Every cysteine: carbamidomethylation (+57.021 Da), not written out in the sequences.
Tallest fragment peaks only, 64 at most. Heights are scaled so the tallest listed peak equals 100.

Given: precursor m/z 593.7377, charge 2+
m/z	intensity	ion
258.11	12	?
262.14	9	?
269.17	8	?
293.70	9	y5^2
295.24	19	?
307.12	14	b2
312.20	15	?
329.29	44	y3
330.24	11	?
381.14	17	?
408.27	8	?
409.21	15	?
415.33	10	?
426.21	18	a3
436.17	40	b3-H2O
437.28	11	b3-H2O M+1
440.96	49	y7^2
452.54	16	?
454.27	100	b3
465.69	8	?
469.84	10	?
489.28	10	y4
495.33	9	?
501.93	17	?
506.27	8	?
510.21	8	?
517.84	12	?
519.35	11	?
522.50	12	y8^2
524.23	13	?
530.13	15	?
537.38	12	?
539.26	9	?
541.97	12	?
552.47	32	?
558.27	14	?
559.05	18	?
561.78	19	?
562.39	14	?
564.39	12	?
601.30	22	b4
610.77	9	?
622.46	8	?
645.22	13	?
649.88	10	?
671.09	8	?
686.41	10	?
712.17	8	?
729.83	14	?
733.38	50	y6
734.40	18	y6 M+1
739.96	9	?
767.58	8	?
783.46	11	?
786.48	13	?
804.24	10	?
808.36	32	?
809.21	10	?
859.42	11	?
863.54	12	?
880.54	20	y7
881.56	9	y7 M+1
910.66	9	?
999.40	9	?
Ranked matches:
1. [Formyl]-DYFM[Oxidation]PCPGR (85%)
Mods: formylation on the N-terminus and oxidation on M4; Molecular formula: C51H71N13O16S2; Mass error: +2.1 ppm; Intensity explained: 41%; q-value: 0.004; Precursor neutral mass: 1185.461 Da; Stretches of unproven order: P7-R9

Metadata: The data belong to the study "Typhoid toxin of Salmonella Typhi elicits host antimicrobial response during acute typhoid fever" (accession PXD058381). Sampled organism(s): Homo sapiens. The peptides come from proteins digested with trypsin. Fragmentation by CID; spectra measured on LTQ Orbitrap Elite. Fragment masses are of low resolution, good to about 0.5 m/z.